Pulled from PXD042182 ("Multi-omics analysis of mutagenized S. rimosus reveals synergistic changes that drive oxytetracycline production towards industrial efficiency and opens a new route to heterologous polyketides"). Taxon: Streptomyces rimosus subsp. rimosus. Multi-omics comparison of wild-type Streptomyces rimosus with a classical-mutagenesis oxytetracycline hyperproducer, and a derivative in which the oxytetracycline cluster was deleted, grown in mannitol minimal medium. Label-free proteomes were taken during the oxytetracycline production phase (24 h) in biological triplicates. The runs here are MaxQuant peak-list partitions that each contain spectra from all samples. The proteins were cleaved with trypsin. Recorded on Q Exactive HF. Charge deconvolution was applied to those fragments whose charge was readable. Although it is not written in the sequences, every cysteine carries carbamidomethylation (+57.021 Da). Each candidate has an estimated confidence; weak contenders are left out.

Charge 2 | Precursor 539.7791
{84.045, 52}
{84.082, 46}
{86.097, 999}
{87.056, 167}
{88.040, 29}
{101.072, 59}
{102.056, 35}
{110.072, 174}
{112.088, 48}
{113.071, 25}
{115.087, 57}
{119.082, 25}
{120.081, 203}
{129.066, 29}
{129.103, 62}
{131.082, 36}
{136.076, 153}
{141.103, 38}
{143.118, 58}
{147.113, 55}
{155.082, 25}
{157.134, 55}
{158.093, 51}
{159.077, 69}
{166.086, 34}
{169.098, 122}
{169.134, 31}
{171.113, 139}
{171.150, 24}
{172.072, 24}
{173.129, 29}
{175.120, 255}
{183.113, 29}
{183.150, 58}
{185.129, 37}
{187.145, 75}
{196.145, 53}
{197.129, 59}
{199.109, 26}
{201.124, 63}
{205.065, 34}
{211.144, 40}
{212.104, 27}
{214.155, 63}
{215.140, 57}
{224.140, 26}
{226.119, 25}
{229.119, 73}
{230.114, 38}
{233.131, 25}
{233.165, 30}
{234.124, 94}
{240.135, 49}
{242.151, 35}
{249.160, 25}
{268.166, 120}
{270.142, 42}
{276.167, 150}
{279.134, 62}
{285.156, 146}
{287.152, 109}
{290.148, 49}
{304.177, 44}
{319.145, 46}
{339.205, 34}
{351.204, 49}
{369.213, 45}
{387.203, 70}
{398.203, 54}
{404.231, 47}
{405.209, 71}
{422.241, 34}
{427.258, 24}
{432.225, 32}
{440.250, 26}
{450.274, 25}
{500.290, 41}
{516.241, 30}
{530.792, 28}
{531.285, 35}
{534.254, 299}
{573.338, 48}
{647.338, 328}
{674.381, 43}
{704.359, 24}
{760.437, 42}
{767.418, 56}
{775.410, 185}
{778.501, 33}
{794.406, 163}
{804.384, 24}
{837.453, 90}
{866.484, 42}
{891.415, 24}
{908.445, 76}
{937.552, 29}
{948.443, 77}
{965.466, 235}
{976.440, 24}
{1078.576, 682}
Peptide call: LGNFIEETR, probability 0.99
Modifications: none
Elemental formula: C47H75N13O16
Monoisotopic mass: 1077.5455 Da
Matched intensity: 46%
Backbone bonds with an ion: 8 of 8
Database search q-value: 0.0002
Organism: Streptomyces rimosus
Measured neutral mass: 1077.544 Da
Residues whose order the peaks leave open: none
Peak identities: {"y1": 175.120, "y2": 276.167, "y3": 405.209, "y4": 534.254, "y5": 647.338, "y6": 794.406, "y7": 908.445, "y8": 965.466, "b2": 171.113, "b3": 285.156, "b4": 432.225, "y1-NH3": 158.093, "y3-H2O": 387.203, "y4-H2O": 516.241, "y7-NH3": 891.415, "y8-NH3": 948.443, "a2": 143.118, "a4": 404.231, "GN internal": 172.072, "E-H2O immonium": 84.045, "L/I immonium": 86.097, "N immonium": 87.056, "E immonium": 102.056, "R-NH3 immonium": 112.088, "F immonium": 120.081}